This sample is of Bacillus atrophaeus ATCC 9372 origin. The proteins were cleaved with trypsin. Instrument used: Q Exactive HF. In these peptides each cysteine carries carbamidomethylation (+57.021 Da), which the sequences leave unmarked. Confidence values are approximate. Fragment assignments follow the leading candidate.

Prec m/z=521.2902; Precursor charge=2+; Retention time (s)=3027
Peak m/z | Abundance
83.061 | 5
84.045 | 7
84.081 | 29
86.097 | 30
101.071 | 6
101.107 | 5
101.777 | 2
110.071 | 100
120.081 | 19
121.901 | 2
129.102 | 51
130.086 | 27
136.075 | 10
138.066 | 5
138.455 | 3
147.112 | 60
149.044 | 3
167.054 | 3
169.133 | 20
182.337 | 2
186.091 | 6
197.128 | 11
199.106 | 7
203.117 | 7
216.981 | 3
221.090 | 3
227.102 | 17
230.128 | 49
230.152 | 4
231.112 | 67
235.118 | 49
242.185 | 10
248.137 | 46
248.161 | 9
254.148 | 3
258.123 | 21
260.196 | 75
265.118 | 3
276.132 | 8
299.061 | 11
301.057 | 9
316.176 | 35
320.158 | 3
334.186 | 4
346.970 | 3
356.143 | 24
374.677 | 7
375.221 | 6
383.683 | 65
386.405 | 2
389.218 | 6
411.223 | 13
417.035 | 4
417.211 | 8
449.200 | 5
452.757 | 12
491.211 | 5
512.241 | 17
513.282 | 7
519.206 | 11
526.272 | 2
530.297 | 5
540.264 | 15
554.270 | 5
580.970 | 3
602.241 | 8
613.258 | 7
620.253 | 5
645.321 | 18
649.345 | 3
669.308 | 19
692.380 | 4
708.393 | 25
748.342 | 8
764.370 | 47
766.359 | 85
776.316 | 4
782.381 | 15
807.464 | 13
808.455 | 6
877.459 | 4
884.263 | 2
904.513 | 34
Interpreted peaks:
m/z 147.11: y_1 +K
m/z 260.20: y_2 +L
m/z 375.22: y_3 +D
m/z 708.39: y_6 +GYI
m/z 807.46: y_7 +V
m/z 904.51: y_8 +P
m/z 452.76: y_8++
m/z 235.12: b_2 +HP
m/z 334.19: b_3 +V
m/z 554.27: b_5 +GY
m/z 782.38: b_7 +ID
m/z 129.10: y_1-H2O
m/z 130.09: y_1-NH3
m/z 242.19: y_2-H2O
m/z 316.18: b_3-H2O
m/z 649.35: b_6-H2O
m/z 764.37: b_7-H2O
m/z 877.46: b_8-H2O
m/z 526.27: a_5
m/z 169.13: internal PV-CO
m/z 197.13: internal PV
m/z 221.09: internal GY
m/z 254.15: internal PVG
m/z 320.16: internal VGY
m/z 417.21: internal PVGY
m/z 449.20: internal GYID
m/z 530.30: internal PVGYI
m/z 645.32: internal PVGYID
m/z 84.08: K-NH3 immonium
m/z 86.10: L/I immonium
m/z 101.11: K immonium
m/z 110.07: H immonium
m/z 136.08: Y immonium
Shortlist:
1) HPVGYIDLK 99%
Bond coverage: 7 of 8
From protein: Dipeptide ABC transporter (Dipeptide-binding lipoprotein) (BATR1942_04165, A0ABM5LVM4)
Position in protein: 528-536
Taxon: Bacillus atrophaeus
Order not shown by the fragments: G4-Y5
Looks chimeric with: QFPEEYTK, 2+, precursor 521.25. Ions: y_2 248.16, b_2 276.13, y_3 411.22, y_4 540.26, y_5 669.31, y_6 766.36